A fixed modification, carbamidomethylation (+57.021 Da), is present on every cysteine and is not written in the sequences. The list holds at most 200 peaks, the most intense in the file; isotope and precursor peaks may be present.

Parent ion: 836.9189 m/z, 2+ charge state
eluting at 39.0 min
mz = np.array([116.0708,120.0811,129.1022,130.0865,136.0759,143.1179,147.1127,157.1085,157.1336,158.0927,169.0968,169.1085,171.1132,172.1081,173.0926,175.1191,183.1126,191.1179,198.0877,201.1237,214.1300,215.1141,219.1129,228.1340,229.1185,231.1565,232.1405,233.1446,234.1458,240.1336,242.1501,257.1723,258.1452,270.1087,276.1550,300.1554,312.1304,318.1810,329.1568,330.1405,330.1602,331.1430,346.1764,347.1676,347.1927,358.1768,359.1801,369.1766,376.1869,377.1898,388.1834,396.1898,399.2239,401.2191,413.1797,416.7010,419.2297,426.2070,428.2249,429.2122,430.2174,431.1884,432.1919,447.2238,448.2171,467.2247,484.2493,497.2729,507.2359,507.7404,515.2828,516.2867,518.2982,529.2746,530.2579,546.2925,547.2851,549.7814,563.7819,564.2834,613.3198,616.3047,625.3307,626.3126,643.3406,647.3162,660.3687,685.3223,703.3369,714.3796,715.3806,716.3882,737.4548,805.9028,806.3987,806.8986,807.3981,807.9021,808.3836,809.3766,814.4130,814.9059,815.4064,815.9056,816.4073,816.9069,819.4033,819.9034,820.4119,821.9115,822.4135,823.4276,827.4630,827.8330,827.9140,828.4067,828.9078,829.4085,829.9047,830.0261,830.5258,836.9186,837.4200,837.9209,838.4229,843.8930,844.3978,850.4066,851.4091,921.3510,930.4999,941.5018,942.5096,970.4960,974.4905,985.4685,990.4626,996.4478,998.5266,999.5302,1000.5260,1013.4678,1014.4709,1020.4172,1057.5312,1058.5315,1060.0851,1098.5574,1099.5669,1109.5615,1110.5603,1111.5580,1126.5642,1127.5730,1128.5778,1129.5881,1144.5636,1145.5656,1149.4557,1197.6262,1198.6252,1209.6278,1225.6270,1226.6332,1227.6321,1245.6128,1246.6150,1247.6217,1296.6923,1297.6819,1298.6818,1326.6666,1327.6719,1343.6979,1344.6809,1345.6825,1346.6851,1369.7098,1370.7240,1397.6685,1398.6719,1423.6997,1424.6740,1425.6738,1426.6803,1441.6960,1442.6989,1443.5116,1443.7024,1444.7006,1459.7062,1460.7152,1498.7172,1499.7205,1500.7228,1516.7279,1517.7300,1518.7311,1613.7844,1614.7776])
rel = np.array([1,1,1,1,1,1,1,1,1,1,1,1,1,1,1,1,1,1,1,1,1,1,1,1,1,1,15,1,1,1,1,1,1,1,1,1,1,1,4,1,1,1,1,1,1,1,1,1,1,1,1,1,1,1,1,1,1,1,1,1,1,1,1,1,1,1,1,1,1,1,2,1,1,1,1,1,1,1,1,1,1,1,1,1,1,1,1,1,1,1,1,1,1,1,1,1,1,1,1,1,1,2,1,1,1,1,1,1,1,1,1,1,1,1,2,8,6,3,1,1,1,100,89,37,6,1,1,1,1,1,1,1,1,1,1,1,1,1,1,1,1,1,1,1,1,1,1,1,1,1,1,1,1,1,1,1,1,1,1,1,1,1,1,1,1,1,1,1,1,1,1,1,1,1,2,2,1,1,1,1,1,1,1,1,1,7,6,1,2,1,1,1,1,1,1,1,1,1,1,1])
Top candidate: RGDVTSSFYIVTDGR
ID confidence: 0.99
Mods: none; Theoretical neutral mass: 1671.8216 Da; Intensity explained: 92%; Backbone bonds with an ion: 14 of 14; Organism: Cupriavidus necator; Precursor neutral mass: 1671.823 Da; Order not fixed by the main ion series: none
Matched peaks:
| m/z | ion |
|---|---|
| 120.0811 | immonium F |
| 136.0759 | immonium Y |
| 157.1085 | y1-H2O |
| 158.0927 | y1-NH3 |
| 175.1191 | y1 |
| 183.1126 | int. VT-H2O |
| 201.1237 | int. VT |
| 214.1300 | b2 |
| 215.1141 | y2-NH3 |
| 232.1405 | y2 |
| 233.1446 | y2+i |
| 234.1458 | y2+2i |
| 312.1304 | b3-NH3 |
| 329.1568 | b3 |
| 330.1405 | y3-NH3 |
| 330.1602 | b3+i |
| 331.1430 | y3-NH3+i |
| 347.1676 | y3 |
| 416.7010 | b8-H2O(2+) |
| 428.2249 | b4 |
| 431.1884 | y4-NH3 |
| 432.1919 | y4-NH3+i |
| 448.2171 | y4 |
| 507.2359 | b9(2+) |
| 507.7404 | b9(2+)+i |
| 529.2746 | b5 |
| 530.2579 | y5-NH3 |
| 547.2851 | y5 |
| 563.7819 | b10(2+) |
| 564.2834 | b10(2+)+i |
| 613.3198 | b11(2+) |
| 616.3047 | b6 |
| 643.3406 | y6-NH3 |
| 660.3687 | y6 |
| 685.3223 | b7-H2O |
| 703.3369 | b7 |
| 806.3987 | y7-NH3 |
| 807.3981 | y7-NH3+i |
| 822.4135 | a8 |
| 823.4276 | y7 |
| 827.9140 | prec-H2O(2+) |
| 828.4067 | prec-NH3(2+) |
| 828.9078 | prec-NH3(2+)+i |
| 829.4085 | prec-NH3(2+)+2i |
| 829.9047 | prec-NH3(2+)+3i |
| 836.9186 | prec(2+) |
| 837.4200 | prec(2+)+i |
| 837.9209 | prec(2+)+2i |
| 838.4229 | prec(2+)+3i |
| 850.4066 | b8 |
| 851.4091 | b8+i |
| 970.4960 | y8 |
| 985.4685 | a9 |
| 996.4478 | b9-NH3 |
| 1013.4678 | b9 |
| 1014.4709 | b9+i |
| 1057.5312 | y9 |
| 1058.5315 | y9+i |
| 1144.5636 | y10 |
| 1145.5656 | y10+i |
| 1197.6262 | a11 |
| 1198.6252 | a11+i |
| 1225.6270 | b11 |
| 1226.6332 | b11+i |
| 1227.6321 | b11+2i |
| 1245.6128 | y11 |
| 1246.6150 | y11+i |
| 1247.6217 | y11+2i |
| 1298.6818 | a12 |
| 1326.6666 | b12 |
| 1327.6719 | b12+i |
| 1344.6809 | y12 |
| 1345.6825 | y12+i |
| 1346.6851 | y12+2i |
| 1424.6740 | b13-NH3 |
| 1425.6738 | b13-NH3+i |
| 1426.6803 | b13-NH3+2i |
| 1441.6960 | b13 |
| 1442.6989 | b13+i |
| 1443.7024 | b13+2i |
| 1444.7006 | b13+3i |
| 1459.7062 | y13 |
| 1460.7152 | y13+i |
| 1498.7172 | b14 |
| 1499.7205 | b14+i |
| 1500.7228 | b14+2i |
| 1516.7279 | y14 |
| 1517.7300 | y14+i |
| 1518.7311 | y14+2i |
Likely interfering peptide: EVFAVQGNLAQPAAEK (2+, m/z 836.44): y1 147.1127, b2 229.1185, y2 276.1550, y3 347.1927, b3 376.1869, b4 447.2238, y5 515.2828, b5 546.2925, y7 714.3796, y8 827.4630, y9 941.5018, y10 998.5266, y13 1296.6923

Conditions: Species of origin: Cupriavidus necator H16. Sample details: strain: H16 (DSM 428); genome: GCA_000009285.2; material: whole cells; setting: chemostat steady state; medium: minimal medium, ammonium limitation (fructose carbon source); dilution rate: 0.25 per hour. Digestion enzyme: trypsin. Run on Q Exactive HF, fragmented with HCD.